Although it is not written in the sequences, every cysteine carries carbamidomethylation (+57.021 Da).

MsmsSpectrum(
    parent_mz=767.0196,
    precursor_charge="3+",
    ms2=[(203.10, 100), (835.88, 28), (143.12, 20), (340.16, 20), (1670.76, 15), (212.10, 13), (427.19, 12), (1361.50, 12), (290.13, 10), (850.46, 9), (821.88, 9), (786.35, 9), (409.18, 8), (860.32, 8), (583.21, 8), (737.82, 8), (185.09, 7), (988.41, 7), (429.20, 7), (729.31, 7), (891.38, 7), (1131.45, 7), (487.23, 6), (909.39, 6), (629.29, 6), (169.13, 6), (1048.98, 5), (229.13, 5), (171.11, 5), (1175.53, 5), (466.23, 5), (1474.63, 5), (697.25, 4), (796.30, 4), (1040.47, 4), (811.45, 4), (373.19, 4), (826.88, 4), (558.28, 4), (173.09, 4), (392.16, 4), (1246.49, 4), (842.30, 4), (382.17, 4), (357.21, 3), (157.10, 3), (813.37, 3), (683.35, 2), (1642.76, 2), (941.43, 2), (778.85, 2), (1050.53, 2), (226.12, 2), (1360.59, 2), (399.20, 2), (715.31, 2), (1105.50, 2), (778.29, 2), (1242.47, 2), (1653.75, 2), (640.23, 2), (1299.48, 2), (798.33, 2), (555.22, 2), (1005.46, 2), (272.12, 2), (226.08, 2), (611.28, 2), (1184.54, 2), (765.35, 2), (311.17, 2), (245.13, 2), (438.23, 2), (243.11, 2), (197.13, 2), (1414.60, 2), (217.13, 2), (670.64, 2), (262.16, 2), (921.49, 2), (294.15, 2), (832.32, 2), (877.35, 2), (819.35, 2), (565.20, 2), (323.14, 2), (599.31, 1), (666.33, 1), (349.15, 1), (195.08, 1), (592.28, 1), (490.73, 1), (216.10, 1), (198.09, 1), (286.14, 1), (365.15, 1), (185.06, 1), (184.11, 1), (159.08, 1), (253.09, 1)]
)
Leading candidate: GTDDGHGGYKPFQNPVPNQSPS
Probability correct: 99%
Lower-ranked matches: nothing close
Modifications: none
Chemical formula: C99H143N29O35
Calculated monoisotopic mass: 2298.0301 Da
Share of listed intensity explained: 63%
Bond coverage: 13 of 21
Measured neutral mass: 2298.037 Da
Stretches of unproven order: G1-T2, D3-H6, P11-Q13, P17-N18, P21-S22
Fragment assignments:
| m/z | ion |
|---|---|
| 203.10 | y2 |
| 835.88 | b16 2+ |
| 340.16 | internal-QNP |
| 1670.76 | b16 |
| 212.10 | internal-NP |
| 427.19 | internal-PNQS |
| 290.13 | y3 |
| 786.35 | b15 2+ |
| 860.32 | b9 |
| 583.21 | b6 |
| 737.82 | b14 2+ |
| 185.09 | y2-H2O |
| 988.41 | b10 |
| 729.31 | b14-NH3 2+ |
| 487.23 | internal-PFQN |
| 629.29 | y6 |
| 169.13 | internal-PV-CO |
| 1048.98 | b20 2+ |
| 1474.63 | b14 |
| 697.25 | b8 |
| 1040.47 | b20-NH3 2+ |
| 373.19 | internal-PFQ |
| 826.88 | b16-H2O 2+ |
| 842.30 | b9-H2O |
| 683.35 | internal-PFQNPV |
| 1642.76 | a16 |
| 941.43 | b18 2+ |
| 1360.59 | b13 |
| 640.23 | b7 |
| 555.22 | a6 |
| 1005.46 | b19 2+ |
| 272.12 | y3-H2O |
| 611.28 | y6-H2O |
| 311.17 | internal-NPV |
| 245.13 | internal-PF |
| 243.11 | internal-QN |
| 197.13 | internal-PV |
| 217.13 | internal-PF-CO |
| 832.32 | a9 |
| 565.20 | b6-H2O |
| 216.10 | internal-QS |
| 198.09 | internal-QS-H2O |
| 184.11 | internal-NP-CO |
| 159.08 | b2 |

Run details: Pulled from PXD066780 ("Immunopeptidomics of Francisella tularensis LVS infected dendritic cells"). The spectra come from peptides that were not subjected to protease digestion. The measurements were made on Q Exactive.